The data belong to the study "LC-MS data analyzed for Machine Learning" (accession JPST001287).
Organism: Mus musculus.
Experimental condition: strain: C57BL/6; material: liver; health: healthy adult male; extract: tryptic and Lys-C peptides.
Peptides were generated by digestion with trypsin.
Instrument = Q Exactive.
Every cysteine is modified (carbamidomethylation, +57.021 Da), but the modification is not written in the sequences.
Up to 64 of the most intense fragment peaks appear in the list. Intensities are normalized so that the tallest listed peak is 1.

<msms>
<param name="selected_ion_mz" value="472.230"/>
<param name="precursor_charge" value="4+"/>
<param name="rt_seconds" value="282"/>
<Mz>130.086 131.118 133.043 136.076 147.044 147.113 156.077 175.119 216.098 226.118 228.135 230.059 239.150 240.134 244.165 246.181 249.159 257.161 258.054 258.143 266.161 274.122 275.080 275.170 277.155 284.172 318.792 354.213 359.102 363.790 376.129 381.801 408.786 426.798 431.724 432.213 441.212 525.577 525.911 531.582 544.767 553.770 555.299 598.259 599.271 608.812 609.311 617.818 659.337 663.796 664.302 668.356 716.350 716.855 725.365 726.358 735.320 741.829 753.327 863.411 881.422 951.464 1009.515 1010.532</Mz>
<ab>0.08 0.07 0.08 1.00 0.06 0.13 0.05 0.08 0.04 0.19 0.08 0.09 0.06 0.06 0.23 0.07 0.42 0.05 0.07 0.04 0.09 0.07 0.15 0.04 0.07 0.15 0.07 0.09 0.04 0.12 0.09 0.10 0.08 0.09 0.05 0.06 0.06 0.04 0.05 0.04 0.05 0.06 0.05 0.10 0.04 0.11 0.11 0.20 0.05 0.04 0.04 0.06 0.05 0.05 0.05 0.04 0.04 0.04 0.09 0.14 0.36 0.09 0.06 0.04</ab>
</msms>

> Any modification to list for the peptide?
No, nothing to report.

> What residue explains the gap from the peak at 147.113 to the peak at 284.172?
Taking the difference yields 137.059, in agreement with histidine (H), residue mass 137.059.

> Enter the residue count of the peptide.
The peptide is 15 residues long.

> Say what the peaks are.
130.086 [y1-NH3] | 133.043 [Imm-C(cam)] | 136.076 [Imm-Y] | 147.113 [y1] | 216.098 [int. NT] | 226.118 [int. PQ] | 249.159 [a2] | 257.161 [int. QK] | 266.161 [y2-H2O] | 274.122 [int. LC] | 275.080 [int. CN] | 277.155 [b2] | 284.172 [y2] | 354.213 [int. PQK] | 376.129 [int. CNT] | 432.213 [y7-H2O 2+] | 441.212 [y7 2+] | 555.299 [y4] | 598.259 [int. PNDRD] | 608.812 [y10-H2O 2+] | 609.311 [y10-NH3 2+] | 617.818 [y10 2+] | 659.337 [y11-H2O 2+] | 716.855 [y12-NH3 2+] | 725.365 [y12 2+] | 735.320 [int. PNDRDH] | 863.411 [y7-H2O] | 881.422 [y7] | 1009.515 [y8]

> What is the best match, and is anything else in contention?
YLCNTPQKPNDRDHK
Confidence: 99%

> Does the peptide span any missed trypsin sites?
Missed after R12; count 1.